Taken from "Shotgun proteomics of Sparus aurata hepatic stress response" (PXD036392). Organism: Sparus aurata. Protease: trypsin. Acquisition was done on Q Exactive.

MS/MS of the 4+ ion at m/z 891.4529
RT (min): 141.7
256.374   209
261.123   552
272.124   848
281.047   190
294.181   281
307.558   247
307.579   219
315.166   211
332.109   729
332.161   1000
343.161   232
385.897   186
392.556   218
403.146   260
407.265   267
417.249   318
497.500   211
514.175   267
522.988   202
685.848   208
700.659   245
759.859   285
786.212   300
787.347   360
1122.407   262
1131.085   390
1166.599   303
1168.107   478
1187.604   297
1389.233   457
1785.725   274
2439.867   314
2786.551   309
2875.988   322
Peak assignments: 294.181 y2, 407.265 y3, 1131.085 y20(2+), 1166.599 y21(2+), 272.124 b3, 343.161 b4, 787.347 b8, 315.166 a4, 332.109 int TDD, 332.161 int PYA, 403.146 int ATDD
Likeliest peptide: AAEATDDIPYAIAADDAIYSKFEVSKDSVVLFK (possible, 60%)
Measured neutral mass: 3561.782 Da